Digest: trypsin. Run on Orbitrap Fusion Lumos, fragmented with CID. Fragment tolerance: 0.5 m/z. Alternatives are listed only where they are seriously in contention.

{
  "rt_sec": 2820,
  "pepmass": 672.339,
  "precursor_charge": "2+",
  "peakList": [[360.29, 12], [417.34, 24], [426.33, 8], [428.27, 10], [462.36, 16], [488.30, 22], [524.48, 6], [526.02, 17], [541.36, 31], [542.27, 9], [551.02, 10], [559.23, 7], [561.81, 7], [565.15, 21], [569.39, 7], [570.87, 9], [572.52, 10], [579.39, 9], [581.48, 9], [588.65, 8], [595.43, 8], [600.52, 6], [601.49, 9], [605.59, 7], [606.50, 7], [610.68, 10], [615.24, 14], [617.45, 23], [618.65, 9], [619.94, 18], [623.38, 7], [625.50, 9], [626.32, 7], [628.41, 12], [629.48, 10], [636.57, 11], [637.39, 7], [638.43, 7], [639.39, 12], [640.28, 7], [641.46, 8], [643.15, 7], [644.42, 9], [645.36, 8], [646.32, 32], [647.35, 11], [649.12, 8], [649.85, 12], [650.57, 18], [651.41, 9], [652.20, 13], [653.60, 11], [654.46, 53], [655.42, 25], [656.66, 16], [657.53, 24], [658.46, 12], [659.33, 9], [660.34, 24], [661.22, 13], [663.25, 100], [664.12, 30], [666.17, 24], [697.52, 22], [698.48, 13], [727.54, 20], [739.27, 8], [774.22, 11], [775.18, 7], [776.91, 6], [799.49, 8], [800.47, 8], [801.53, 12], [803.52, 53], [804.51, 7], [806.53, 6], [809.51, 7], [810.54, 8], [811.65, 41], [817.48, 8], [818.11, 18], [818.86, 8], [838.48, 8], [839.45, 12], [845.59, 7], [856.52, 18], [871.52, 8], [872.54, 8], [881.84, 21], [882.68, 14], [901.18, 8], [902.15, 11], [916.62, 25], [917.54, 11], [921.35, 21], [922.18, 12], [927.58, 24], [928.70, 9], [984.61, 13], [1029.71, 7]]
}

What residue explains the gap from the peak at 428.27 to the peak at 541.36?
Delta = 113.09; match: leucine or isoleucine (L/I) (residue mass 113.08).

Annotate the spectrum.
360.29 [y3 +GQR]; 417.34 [y4 +G]; 488.30 [y5 +A]; 617.45 [y6 +E]; 803.52 [y7 +W]; 916.62 [y8 +L]; 1029.71 [y9 +I]; 428.27 [b4]; 541.36 [b5 +L]; 727.54 [b6 +W]; 856.52 [b7 +E]; 927.58 [b8 +A]; 984.61 [b9 +G]; 524.48 [b5-NH3]; 838.48 [b7-H2O]; 663.25 [precursor-H2O++]; 542.27 [b5 isotope]; 804.51 [y7 isotope]; 917.54 [y8 isotope]; 928.70 [b8 isotope]

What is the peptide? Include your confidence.
DAQILWEAGGQR
Probability: 99%

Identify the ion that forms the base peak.
The ion observed at m/z 663.25 is precursor-H2O++. It represents the whole peptide after loss of water.